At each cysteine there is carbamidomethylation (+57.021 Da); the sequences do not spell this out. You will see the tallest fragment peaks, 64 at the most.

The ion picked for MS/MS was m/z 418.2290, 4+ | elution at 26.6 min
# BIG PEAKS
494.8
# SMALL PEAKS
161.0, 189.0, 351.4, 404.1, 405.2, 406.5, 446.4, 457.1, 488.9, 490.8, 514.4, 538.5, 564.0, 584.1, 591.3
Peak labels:
494.8	y13³⁺
538.5	y14³⁺
457.1	y12³⁺
514.4	y9²⁺
189.0	b2
591.3	y5
161.0	a2
Candidates:
1. GMINKVSHLVSVKEQ[+0.9840] [90%]
2. GMINKVSHLVSVKEQ selected as M+1 [5%]
Mods: deamidation on Q15 | Matched intensity: 85% | Bonds covered: 5 of 14 | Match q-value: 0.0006

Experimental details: Sample organism: Bacillus subtilis subsp. subtilis str. 168. Protease used: trypsin. Fragmentation used: CID. MS2 resolution: low (0.5 m/z tolerance).